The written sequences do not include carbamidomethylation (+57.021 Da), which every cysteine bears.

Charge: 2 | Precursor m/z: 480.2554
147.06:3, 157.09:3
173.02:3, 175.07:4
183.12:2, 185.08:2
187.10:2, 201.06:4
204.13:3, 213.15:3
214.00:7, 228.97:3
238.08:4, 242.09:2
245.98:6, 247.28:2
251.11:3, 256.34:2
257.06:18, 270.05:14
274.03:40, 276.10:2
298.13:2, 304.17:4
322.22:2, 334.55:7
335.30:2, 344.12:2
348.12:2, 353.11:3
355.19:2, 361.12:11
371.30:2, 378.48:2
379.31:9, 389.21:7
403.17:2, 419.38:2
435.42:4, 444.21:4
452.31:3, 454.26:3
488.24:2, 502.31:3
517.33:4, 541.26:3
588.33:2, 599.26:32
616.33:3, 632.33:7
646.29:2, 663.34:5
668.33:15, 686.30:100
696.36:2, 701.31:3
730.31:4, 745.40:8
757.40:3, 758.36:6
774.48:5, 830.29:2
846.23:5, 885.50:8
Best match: LCSPLNQK (very strong)
Modifications: only the fixed ones | Elemental formula: C40H70N12O13S | Monoisotopic mass: 958.4906 Da | Matched intensity: 54% | Bond coverage: 5 of 7 | Protein: Hypothetical_protein_conserved (CGC20_24385, A0A3S5H5H8) | Position in protein: 114-121
Interpreted peaks: y1 (147.06), a2 (245.98), y2-H2O (257.06), b2 (274.03), b3 (361.12), y3 (389.21), y4 (502.31), y5 (599.26), y6-H2O or b6-NH3 (668.33), y6 (686.30)

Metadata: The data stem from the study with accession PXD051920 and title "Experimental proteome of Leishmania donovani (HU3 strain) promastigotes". The biological source of the sample is Leishmania donovani. Recorded for this sample: strain: HU3; material: promastigote cells; time: mid-logarithmic growth phase; medium: RPMI with 10% fetal bovine serum and hemin. Proteins were proteolysed with trypsin. The mass spectrometer used for acquisition was LTQ Orbitrap Velos. Fragments were measured at unit resolution, so match them within 0.5 m/z.